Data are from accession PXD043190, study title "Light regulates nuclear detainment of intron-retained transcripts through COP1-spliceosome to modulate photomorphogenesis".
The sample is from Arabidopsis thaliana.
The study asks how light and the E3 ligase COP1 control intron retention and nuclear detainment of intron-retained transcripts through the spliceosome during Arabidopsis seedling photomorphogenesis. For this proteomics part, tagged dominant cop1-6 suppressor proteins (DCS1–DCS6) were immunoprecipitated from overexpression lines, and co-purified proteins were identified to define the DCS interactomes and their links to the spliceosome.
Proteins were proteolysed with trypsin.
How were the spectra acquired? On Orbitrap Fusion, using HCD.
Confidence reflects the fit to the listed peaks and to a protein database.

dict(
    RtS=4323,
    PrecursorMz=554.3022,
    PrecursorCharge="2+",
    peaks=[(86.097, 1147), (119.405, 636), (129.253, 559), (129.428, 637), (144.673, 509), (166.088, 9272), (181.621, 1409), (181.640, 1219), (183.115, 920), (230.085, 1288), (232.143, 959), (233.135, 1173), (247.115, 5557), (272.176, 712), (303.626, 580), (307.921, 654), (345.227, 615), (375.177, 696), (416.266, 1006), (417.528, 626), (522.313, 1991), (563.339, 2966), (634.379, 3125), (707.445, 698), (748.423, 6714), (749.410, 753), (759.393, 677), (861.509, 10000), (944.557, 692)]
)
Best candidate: VM[+15.9949]INAFAIGR
Chance of being right: 99%
Other candidates: -
Elemental formula: C49H82N14O13S
Precursor error: -0.7 ppm
Bonds covered: 7 of 9
Residues the ladder does not order: V1-M2, G9-R10
Peak assignments:
86.097 immonium L/I
183.115 b2-CH4SO
232.143 y2
247.115 b2
345.227 y3
375.177 int. M[+15.9949]IN
416.266 y4
522.313 p-CH4SO 2+
563.339 y5
634.379 y6
748.423 y7
861.509 y8